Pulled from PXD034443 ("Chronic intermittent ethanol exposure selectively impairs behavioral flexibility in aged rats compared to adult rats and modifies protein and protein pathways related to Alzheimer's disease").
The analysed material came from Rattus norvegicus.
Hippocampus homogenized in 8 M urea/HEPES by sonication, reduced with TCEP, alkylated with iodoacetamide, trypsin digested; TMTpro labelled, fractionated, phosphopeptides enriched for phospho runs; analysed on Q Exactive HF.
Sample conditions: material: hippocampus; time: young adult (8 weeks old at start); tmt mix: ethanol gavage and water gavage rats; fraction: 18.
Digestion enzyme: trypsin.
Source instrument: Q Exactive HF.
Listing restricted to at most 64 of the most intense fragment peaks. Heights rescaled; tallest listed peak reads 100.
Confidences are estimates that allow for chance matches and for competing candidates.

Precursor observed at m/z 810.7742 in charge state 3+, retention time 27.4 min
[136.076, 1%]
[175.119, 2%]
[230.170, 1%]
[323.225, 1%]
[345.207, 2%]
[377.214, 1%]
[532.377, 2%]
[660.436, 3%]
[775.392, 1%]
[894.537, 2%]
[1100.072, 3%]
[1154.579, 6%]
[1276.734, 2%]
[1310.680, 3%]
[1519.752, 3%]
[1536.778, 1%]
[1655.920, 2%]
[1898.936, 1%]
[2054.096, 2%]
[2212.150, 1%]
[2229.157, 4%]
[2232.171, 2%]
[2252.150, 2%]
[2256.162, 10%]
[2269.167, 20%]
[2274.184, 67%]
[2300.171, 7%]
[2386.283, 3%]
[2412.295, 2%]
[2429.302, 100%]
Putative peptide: K(+304.21)VQYAPERPGPQPTAETTR
Chance of being right: 0.45
Other possibilities: (+304.21)-KVQYAPERPGPQPTAETTR, 0.45
The fragments leave the site open.
Taxon: Rattus norvegicus
Assignments (first sequence):
m/z 136.076: Imm-Y
m/z 175.119: y(1)+
m/z 377.214: y(3)+
m/z 532.377: b(2)+
m/z 660.436: b(3)+
m/z 775.392: y(7)+
m/z 894.537: b(5)+
m/z 1154.579: y(11)+
m/z 1276.734: b(8)+
m/z 1310.680: y(12)+
m/z 1519.752: y(14)-NH3+
m/z 1536.778: y(14)+
m/z 1655.920: b(12)+
m/z 1898.936: y(17)+
m/z 2054.096: b(16)+